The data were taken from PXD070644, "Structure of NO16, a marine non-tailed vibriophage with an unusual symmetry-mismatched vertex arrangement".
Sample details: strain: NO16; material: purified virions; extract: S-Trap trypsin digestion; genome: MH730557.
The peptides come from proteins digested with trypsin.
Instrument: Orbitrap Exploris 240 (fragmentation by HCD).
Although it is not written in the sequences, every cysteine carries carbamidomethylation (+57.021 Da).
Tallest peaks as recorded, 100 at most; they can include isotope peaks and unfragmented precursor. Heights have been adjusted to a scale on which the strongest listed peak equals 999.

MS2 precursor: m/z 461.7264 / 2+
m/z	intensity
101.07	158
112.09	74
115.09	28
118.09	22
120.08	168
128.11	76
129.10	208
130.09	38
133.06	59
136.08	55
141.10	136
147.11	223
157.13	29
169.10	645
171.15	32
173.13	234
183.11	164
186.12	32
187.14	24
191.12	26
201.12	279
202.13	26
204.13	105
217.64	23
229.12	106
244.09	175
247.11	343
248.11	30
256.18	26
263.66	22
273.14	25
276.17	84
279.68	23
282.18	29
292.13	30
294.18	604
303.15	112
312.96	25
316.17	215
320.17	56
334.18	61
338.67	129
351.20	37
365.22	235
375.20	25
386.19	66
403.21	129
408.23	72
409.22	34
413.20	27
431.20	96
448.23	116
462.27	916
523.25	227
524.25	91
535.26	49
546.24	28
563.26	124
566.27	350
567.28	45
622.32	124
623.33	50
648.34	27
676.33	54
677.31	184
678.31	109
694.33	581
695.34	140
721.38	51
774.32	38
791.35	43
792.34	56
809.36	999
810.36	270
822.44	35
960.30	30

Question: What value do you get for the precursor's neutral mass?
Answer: In daltons, 921.438, from (m/z − 1.00728) × 2.

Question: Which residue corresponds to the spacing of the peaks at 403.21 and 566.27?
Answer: The residue mass of tyrosine (Y) is 163.06, which matches the gap of 163.06.

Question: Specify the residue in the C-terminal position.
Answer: Methionine, M.

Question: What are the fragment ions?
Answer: 247.11 = y(2)+, 403.21 = y(3)+, 566.27 = y(4)+, 694.33 = y(5)+, 809.36 = y(6)+, 229.12 = b(2)+, 676.33 = b(5)+, 386.19 = y(3)-NH3+, 677.31 = y(5)-NH3+, 791.35 = y(6)-H2O+, 201.12 = a(2)+, 648.34 = a(5)+, 448.23 = int. QYR, 563.26 = int. DQYR, 101.07 = imm. Q, 112.09 = imm. R-NH3, 136.08 = imm. Y, 202.13 = a(2)+ isotope, 248.11 = y(2)+ isotope, 567.28 = y(4)+ isotope, 678.31 = y(5)-NH3+ isotope, 695.34 = y(5)+ isotope, 810.36 = y(6)+ isotope

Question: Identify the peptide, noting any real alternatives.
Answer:
1) IDQYRPM (confidence 99%)

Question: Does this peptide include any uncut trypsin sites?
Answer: Zero missed sites.

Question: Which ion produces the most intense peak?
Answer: Identity of m/z 809.36: y(6)+ - the last 6 residues (DQYRPM), charge 1+.